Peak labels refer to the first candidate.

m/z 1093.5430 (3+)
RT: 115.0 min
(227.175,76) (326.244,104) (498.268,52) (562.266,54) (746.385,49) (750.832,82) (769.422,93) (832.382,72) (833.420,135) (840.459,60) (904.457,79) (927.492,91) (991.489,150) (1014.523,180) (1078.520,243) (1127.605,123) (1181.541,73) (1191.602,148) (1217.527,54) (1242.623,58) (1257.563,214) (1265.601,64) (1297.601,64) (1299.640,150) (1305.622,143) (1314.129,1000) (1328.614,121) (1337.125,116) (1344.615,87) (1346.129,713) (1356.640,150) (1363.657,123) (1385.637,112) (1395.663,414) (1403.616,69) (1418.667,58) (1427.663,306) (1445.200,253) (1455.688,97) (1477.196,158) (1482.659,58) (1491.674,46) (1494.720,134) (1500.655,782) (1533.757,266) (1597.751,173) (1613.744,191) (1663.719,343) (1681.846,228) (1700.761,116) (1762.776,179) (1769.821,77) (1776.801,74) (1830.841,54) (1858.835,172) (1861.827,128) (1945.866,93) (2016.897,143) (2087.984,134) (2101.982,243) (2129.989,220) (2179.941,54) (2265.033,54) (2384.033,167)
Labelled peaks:
| m/z | ion |
|---|---|
| 562.266 | y5 |
| 746.385 | y7 |
| 833.420 | y8 |
| 904.457 | y9 |
| 991.489 | y10 |
| 1078.520 | y11 |
| 1191.602 | y12 |
| 1363.657 | y14 |
| 1597.751 | y16 |
| 1297.601 | y23^2 |
| 1346.129 | y24^2 |
| 1427.663 | y25^2 |
| 1477.196 | y26^2 |
| 227.175 | b2 |
| 326.244 | b3 |
| 498.268 | y5-CH4SO |
| 769.422 | y8-CH4SO |
| 840.459 | y9-CH4SO |
| 927.492 | y10-CH4SO |
| 1014.523 | y11-CH4SO |
| 1127.605 | y12-CH4SO |
| 1533.757 | y16-CH4SO |
| 1265.601 | y23-CH4SO^2 |
| 1314.129 | y24-CH4SO^2 |
| 1337.125 | y24-H2O^2 |
| 1395.663 | y25-CH4SO^2 |
| 1418.667 | y25-H2O^2 |
| 1445.200 | y26-CH4SO^2 |
Assignment: LLVVYPWTQRYFDSFGDLSSASAIM[Oxidation]GNPK, probability 0.99
Modified residues: oxidation on M25
Molecular formula: C151H224N36O44S
Monoisotopic mass: 3277.6118 Da
Precursor mass error: -1.4 ppm
Neutral mass: 3277.607 Da

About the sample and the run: Organism of origin: Mus musculus. Conditions of this sample: strain: CBB6F1; material: mandible (dentary); genotype: wild type; treatment: post-mortem at 21 °C; time: 24 h post-mortem. Enzymatic digestion was performed using trypsin. Run on Q Exactive.